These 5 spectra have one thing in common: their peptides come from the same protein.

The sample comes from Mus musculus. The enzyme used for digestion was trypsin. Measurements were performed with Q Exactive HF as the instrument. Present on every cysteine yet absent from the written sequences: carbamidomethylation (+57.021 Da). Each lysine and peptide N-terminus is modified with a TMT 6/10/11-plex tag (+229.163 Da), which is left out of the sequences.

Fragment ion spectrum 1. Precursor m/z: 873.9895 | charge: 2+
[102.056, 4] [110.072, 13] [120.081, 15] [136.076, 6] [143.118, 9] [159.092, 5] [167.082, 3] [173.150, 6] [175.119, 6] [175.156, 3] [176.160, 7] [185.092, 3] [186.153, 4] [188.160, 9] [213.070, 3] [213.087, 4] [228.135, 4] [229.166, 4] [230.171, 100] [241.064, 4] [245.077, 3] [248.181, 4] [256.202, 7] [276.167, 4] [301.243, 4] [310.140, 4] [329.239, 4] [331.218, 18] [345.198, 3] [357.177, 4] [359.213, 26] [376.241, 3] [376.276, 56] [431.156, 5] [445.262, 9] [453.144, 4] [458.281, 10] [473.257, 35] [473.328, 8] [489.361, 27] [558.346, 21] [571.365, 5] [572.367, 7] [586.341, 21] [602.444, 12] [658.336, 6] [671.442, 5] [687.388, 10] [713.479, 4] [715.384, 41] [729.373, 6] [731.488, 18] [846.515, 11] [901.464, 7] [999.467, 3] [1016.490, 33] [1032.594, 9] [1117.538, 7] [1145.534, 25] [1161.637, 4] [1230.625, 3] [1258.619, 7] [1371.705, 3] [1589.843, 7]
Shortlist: {"ENLEWDEILK": "99%"}
Labelled peaks: 102.056 = imm E | 159.092 = imm W | 228.135 = int(NL) | 230.171 = intact tag | 245.077 = int(DE) | 331.218 = a1+ | 357.177 = int(NLE) | 359.213 = b1+ | 376.276 = y1+ | 431.156 = int(EWD) | 445.262 = a2+ | 473.257 = b2+ | 489.361 = y2+ | 558.346 = a3+ | 586.341 = b3+ | 602.444 = y3+ | 687.388 = a4+ | 713.479 = y4-H2O+ | 715.384 = b4+ | 731.488 = y4+ | 846.515 = y5+ | 901.464 = b5+ | 999.467 = b6-NH3+ | 1016.490 = b6+ | 1032.594 = y6+ | 1117.538 = a7+ | 1145.534 = b7+ | 1161.637 = y7+ | 1230.625 = a8+ | 1258.619 = b8+ | 1371.705 = b9+

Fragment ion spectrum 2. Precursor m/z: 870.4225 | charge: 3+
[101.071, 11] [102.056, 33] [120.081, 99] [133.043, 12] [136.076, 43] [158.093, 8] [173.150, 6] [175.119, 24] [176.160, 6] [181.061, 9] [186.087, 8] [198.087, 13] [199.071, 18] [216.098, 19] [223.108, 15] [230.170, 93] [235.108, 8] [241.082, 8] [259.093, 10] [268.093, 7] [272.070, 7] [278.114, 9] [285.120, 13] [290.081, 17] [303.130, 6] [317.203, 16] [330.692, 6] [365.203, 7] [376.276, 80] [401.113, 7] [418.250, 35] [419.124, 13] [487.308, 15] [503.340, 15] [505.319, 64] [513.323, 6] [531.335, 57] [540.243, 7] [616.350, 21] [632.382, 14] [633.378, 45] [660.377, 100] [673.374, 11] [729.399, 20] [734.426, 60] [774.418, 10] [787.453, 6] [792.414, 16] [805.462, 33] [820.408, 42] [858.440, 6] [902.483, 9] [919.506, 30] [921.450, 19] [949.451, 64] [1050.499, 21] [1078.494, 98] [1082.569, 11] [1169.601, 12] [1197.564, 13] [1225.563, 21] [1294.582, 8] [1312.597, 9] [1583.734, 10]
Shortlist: {"STIECEEFSQSYNATQEK": "99%"}
Labelled peaks: 101.071 = imm Q | 102.056 = imm E | 120.081 = imm F | 133.043 = imm C(cam) | 136.076 = imm Y | 158.093 = int(NA-CO) | 186.087 = int(NA) | 198.087 = int(SQ-H2O) | 216.098 = int(SQ) | 230.170 = intact tag | 235.108 = int(FS) | 241.082 = int(EE-H2O) | 259.093 = int(EE) | 272.070 = int(EC-H2O) | 278.114 = int(YN) | 285.120 = int(SQS-H2O) | 290.081 = int(EC) | 303.130 = int(SQS) | 317.203 = b1+ | 376.276 = y1+ | 401.113 = int(ECE-H2O) | 418.250 = b2+ | 419.124 = int(ECE) | 487.308 = y2-H2O+ | 503.340 = a3+ | 505.319 = y2+ | 513.323 = b3-H2O+ | 531.335 = b3+ | 616.350 = y3-NH3+ | 632.382 = a4+ | 633.378 = y3+ | 660.377 = b4+ | 734.426 = y4+ | 787.453 = y5-H2O+ | 792.414 = a5+ | 805.462 = y5+ | 820.408 = b5+ | 902.483 = y6-NH3+ | 919.506 = y6+ | 921.450 = a6+ | 949.451 = b6+ | 1050.499 = a7+ | 1078.494 = b7+ | 1082.569 = y7+ | 1169.601 = y8+ | 1197.564 = a8+ | 1225.563 = b8+ | 1294.582 = b9-H2O+ | 1312.597 = b9+

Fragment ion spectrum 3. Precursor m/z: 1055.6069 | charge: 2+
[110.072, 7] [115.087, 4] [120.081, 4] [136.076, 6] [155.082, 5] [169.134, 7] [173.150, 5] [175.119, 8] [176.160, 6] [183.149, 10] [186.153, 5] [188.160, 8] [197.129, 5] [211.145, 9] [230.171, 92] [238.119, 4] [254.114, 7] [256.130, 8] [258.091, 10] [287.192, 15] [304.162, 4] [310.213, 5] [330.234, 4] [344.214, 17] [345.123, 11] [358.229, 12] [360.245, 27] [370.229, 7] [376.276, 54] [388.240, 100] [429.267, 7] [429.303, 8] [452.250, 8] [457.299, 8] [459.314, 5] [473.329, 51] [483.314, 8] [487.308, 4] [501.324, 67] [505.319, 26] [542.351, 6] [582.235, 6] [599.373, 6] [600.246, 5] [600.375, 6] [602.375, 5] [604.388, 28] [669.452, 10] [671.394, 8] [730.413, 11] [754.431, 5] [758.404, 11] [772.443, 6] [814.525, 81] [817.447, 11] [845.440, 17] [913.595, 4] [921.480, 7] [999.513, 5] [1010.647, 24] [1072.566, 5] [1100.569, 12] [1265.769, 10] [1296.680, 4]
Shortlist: {"GTIPCSPGTPVPIVEK": "99%"}
Labelled peaks: 155.082 = int(PG) | 169.134 = int(PV-CO) | 183.149 = int(IP-CO) | 197.129 = int(PV) | 211.145 = int(IP) | 230.171 = intact tag | 238.119 = int(PGT-H2O) | 256.130 = int(PGT) | 258.091 = int(PC) | 287.192 = b1+ | 310.213 = int(VPI) | 345.123 = int(PCS) | 360.245 = a2+ | 370.229 = b2-H2O+ | 376.276 = y1+ | 388.240 = b2+ | 452.250 = int(PGTPV) | 473.329 = a3+ | 483.314 = b3-H2O+ | 487.308 = y2-H2O+ | 501.324 = b3+ | 505.319 = y2+ | 600.246 = int(PCSPGT) | 604.388 = y3+ | 730.413 = a5+ | 758.404 = b5+ | 814.525 = y5+ | 817.447 = a6+ | 845.440 = b6+ | 913.595 = y6+ | 999.513 = b8+ | 1010.647 = y7+ | 1072.566 = a9+ | 1100.569 = b9+ | 1265.769 = y10+ | 1296.680 = b11+

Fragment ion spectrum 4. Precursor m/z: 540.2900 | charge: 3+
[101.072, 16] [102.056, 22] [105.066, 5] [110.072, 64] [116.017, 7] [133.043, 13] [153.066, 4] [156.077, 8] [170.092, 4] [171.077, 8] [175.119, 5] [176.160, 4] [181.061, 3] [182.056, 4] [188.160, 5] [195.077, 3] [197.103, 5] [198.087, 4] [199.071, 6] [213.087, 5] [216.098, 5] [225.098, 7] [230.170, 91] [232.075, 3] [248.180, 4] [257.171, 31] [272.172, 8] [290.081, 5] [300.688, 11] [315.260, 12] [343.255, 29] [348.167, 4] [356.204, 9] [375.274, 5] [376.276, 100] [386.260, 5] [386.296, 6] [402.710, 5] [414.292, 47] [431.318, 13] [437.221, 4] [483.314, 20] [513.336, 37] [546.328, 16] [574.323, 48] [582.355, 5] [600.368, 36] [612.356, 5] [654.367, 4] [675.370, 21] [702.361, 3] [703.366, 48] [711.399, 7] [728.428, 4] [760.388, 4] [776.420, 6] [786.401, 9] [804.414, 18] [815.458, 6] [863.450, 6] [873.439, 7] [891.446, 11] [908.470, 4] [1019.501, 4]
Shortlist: {"LACETSQSHK": "90%"}
Labelled peaks: 101.072 = imm Q | 102.056 = imm E | 110.072 = imm H | 133.043 = imm C(cam) | 197.103 = int(SH-CO) | 198.087 = int(SQ-H2O) | 216.098 = int(SQ) | 225.098 = int(SH) | 230.170 = intact tag | 232.075 = int(AC) | 257.171 = y2++ | 290.081 = int(CE) | 300.688 = y3++ | 315.260 = a1+ | 343.255 = b1+ | 356.204 = y4-NH3++ | 376.276 = y1+ | 386.296 = a2+ | 414.292 = b2+ | 513.336 = y2+ | 546.328 = a3+ | 574.323 = b3+ | 582.355 = y3-H2O+ | 600.368 = y3+ | 675.370 = a4+ | 703.366 = b4+ | 711.399 = y4-NH3+ | 728.428 = y4+ | 776.420 = a5+ | 786.401 = b5-H2O+ | 804.414 = b5+ | 815.458 = y5+ | 863.450 = a6+ | 873.439 = b6-H2O+ | 891.446 = b6+ | 1019.501 = b7+

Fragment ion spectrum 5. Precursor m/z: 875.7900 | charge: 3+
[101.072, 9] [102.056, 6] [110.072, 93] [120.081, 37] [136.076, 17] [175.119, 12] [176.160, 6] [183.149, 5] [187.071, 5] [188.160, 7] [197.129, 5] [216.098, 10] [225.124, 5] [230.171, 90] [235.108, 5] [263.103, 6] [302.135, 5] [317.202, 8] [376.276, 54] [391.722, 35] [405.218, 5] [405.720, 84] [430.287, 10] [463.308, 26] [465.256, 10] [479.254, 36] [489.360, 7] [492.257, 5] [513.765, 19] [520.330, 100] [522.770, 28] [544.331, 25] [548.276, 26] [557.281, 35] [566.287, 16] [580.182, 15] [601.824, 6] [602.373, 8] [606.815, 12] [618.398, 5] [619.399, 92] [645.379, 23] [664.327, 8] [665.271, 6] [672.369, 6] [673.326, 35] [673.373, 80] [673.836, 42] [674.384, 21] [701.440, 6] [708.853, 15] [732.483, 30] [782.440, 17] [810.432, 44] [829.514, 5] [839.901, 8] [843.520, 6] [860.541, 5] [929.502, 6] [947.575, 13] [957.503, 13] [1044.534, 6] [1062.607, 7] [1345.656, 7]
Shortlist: {"SLNEHFSSVDAFDSQIVGSK": "99%"}
Labelled peaks: 101.072 = imm Q | 102.056 = imm E | 110.072 = imm H | 120.081 = imm F | 187.071 = int(DA) | 216.098 = int(SQ) | 230.171 = intact tag | 235.108 = int(FS) | 263.103 = int(FD) | 302.135 = int(SVD) | 317.202 = b1+ | 376.276 = y1+ | 405.720 = b5++ | 430.287 = b2+ | 463.308 = y2+ | 479.254 = b6++ | 513.765 = b7-H2O++ | 520.330 = y3+ | 522.770 = b7++ | 544.331 = b3+ | 557.281 = b8-H2O++ | 566.287 = b8++ | 602.373 = y4-NH3+ | 606.815 = b9-H2O++ | 619.399 = y4+ | 645.379 = a4+ | 664.327 = b10-H2O++ | 673.373 = b4+ | 708.853 = b11++ | 732.483 = y5+ | 782.440 = a5+ | 810.432 = b5+ | 839.901 = b13++ | 843.520 = y6-NH3+ | 860.541 = y6+ | 929.502 = a6+ | 947.575 = y7+ | 957.503 = b6+ | 1044.534 = b7+ | 1062.607 = y8+ | 1345.656 = b10+

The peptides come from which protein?
Xin actin-binding repeat-containing protein 2 (Xirp2, Q4U4S6).